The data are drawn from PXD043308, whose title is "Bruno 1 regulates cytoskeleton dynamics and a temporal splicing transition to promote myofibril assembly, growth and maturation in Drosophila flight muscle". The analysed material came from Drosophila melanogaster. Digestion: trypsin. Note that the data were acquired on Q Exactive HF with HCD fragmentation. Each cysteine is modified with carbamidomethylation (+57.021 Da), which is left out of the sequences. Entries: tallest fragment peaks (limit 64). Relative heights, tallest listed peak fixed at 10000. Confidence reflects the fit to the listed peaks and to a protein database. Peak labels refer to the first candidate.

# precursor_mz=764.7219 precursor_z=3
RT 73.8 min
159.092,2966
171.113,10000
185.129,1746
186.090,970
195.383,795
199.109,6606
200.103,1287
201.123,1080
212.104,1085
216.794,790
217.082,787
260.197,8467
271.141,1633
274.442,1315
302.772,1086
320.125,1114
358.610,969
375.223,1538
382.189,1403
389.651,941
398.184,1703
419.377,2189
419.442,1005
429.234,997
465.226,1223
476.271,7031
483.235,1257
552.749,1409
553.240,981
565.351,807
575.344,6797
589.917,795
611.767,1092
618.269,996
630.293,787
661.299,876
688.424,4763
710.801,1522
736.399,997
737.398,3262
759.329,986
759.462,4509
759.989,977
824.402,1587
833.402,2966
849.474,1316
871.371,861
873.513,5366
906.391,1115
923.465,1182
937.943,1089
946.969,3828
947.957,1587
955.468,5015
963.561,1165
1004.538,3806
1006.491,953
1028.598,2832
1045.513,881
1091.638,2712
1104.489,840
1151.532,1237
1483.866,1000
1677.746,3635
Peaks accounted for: 260.197 is y2+ | 375.223 is y3+ | 476.271 is y4+ | 575.344 is y5+ | 688.424 is y6+ | 759.462 is y7+ | 873.513 is y8+ | 1004.538 is y9+ | 833.402 is y14++ | 955.468 is y16++ | 185.129 is b2+ | 824.402 is y14-H2O++ | 923.465 is y16-CH4SO++ | 1045.513 is y18-H2O++ | 382.189 is internal PFH | 429.234 is internal LVTD | 483.235 is internal TPFH
Best match: LAPTPFHTFEM[+15.9949]MNALVTDLK
Certainty: firm, 98%
Could also be: -
Formula: C104H162N24O30S2
Taxon: Drosophila melanogaster
Residues whose order the peaks leave open: L1-A2, P3-T4, P5-F6, H7-M11, L19-K20